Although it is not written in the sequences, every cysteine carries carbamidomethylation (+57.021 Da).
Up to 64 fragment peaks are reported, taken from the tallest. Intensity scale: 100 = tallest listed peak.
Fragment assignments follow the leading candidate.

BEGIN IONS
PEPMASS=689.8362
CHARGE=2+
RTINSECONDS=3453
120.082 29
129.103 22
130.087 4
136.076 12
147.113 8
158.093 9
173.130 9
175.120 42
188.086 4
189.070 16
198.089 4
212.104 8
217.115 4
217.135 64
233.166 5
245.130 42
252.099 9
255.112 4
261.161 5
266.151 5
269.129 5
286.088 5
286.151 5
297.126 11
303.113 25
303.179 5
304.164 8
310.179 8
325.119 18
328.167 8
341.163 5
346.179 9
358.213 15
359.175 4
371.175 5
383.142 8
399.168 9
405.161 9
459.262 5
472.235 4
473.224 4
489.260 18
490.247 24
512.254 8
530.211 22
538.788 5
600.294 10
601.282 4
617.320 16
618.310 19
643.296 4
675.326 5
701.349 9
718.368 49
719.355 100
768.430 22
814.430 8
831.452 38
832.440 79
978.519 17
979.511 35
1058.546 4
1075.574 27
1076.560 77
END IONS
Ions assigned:
175.120: y1 +R
303.179: y2 +Q
489.260: y3 +W
618.310: y4 +Q[Deamidated]
719.355: y5 +T
832.440: y6 +L
979.511: y7 +F
1076.560: y8 +P
538.788: y8++
189.070: b2 +MG
303.113: b3 +N
158.093: y1-NH3
286.151: y2-NH3
472.235: y3-NH3
600.294: y4-H2O
601.282: y4-NH3
701.349: y5-H2O
814.430: y6-H2O
1058.546: y8-H2O
286.088: b3-NH3
383.142: b4-NH3
530.211: b5-NH3
643.296: b6-NH3
212.104: internal NP
217.135: internal PF-CO
233.166: internal FL-CO
245.130: internal PF
261.161: internal FL
269.129: internal GNP
358.213: internal PFL
359.175: internal NPF
459.262: internal PFLT
120.082: imm. F
Candidate: MGNPFLTQ[Deamidated]WQR
P(correct): 0.60
Next best: MGNPFLTQWQ[Deamidated]R [0.40]
Positional isomers that this scan does not fully resolve.
Species: Homo sapiens

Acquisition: Sample origin: Homo sapiens. Cleaved with trypsin. The spectra were recorded with HCD fragmentation.